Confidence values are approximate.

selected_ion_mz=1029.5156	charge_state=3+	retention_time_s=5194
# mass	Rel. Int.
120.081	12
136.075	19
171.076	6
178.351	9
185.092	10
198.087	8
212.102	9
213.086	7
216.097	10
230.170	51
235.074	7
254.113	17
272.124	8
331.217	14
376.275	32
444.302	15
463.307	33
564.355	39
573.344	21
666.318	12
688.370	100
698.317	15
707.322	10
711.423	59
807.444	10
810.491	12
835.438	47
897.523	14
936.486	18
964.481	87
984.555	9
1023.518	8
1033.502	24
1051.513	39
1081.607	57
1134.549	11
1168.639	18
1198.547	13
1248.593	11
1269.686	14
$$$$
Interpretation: [+229.1629]-TIEDFESM[+15.9949]NTYLQTSPSSVFTSK[+229.1629], very strong, 99%
Chemical formula: C130[13C]8H214N28[15N]2O47S | Monoisotopic mass: 3085.5207 Da | Precursor error: +1.4 ppm | Intensity explained: 93% | Bonds covered: 18 of 22 | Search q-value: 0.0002 | From protein: Arylamine N-acetyltransferase 1 (NAT1, P18440) | Taxon: Homo sapiens | Measured neutral mass: 3085.525 Da
Assigned peaks:
| m/z | ion |
|---|---|
| 120.08 | Imm-F |
| 136.08 | Imm-Y |
| 185.09 | int SP |
| 198.09 | int NT-H2O |
| 216.10 | int NT |
| 230.17 | cleaved tag |
| 235.07 | int SM[+15.9949] |
| 254.11 | int SPS-H2O |
| 272.12 | int SPS |
| 331.22 | b1 |
| 376.28 | y1 |
| 444.30 | b2 |
| 463.31 | y2 |
| 564.36 | y3 |
| 573.34 | b3 |
| 688.37 | b4 |
| 711.42 | y4 |
| 807.44 | a5 |
| 810.49 | y5 |
| 835.44 | b5 |
| 897.52 | y6 |
| 936.49 | y15-NH3++ |
| 964.48 | b6 |
| 984.56 | y7 |
| 1023.52 | precursor-H2O+++ |
| 1033.50 | b7-H2O |
| 1051.51 | b7 |
| 1081.61 | y8 |
| 1134.55 | b8-CH4SO |
| 1168.64 | y9 |
| 1198.55 | b8 |
| 1248.59 | y20-H2O++ |
| 1269.69 | y10 |

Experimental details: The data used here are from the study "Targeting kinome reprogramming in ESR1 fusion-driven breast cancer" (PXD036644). Species in the dataset: Homo sapiens and Mus musculus. The study profiles proteome, phosphoproteome and enriched kinome of estrogen receptor-positive breast cancer patient-derived xenograft tumors, including ESR1 fusion-driven models, to find kinase reprogramming that could be targeted. Tumors were compared in multiplexed TMT experiments with deep fractionation and by targeted kinobead assays. Sample details: material: patient-derived xenograft tumor; clinical group: ER-positive breast cancer; fraction: 04. Peptides were generated by digestion with trypsin. Fragmentation was carried out by HCD, with LTQ Orbitrap as the instrument.